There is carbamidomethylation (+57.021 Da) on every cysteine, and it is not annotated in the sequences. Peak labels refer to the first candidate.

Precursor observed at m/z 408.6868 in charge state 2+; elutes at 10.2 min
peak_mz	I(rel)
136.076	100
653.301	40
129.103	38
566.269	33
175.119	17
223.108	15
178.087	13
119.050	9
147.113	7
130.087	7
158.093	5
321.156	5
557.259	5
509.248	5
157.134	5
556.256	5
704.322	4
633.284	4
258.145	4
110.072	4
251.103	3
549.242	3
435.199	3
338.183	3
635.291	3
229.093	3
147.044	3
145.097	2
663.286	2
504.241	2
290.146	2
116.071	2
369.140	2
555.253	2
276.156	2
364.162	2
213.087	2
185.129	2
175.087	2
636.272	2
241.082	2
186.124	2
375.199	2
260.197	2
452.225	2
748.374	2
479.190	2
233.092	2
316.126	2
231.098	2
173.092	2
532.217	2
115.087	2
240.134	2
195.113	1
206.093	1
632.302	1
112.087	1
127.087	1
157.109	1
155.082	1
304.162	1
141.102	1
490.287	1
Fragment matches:
112.09	R-NH3 immonium
136.08	Y immonium
157.11	y1-H2O
158.09	y1-NH3
175.12	y1
223.11	a2
229.09	internal GGN
233.09	b2-H2O
251.10	b2
316.13	internal SGGN
321.16	y2-NH3
338.18	y2
435.20	y3-NH3
452.23	y3
479.19	b5
509.25	y4
549.24	y5-NH3
566.27	y5
635.29	y6-H2O
636.27	y6-NH3
653.30	y6
Leading candidate: YSGGNYR (confidence 0.99)
Mods: none; Elemental formula: C35H49N11O12; Precursor error: +3.5 ppm; Explained intensity: 61%; Backbone bonds with an ion: 6 of 6; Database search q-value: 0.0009; Protein: RNA-binding protein 3 (Rbm3, O89086); Location: 142-148; Species: Mus musculus; Residues whose order the peaks leave open: none

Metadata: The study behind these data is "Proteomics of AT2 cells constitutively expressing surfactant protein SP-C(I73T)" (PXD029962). In terms of species, the sample is from Mus musculus. Sample details: strain: C57BL/6J; material: isolated lung alveolar type 2 cells; genotype: Sftpc I73T knock-in (I73T/CreERT). Cleavage enzyme: trypsin. Instrument: Q Exactive HF; fragmentation: HCD.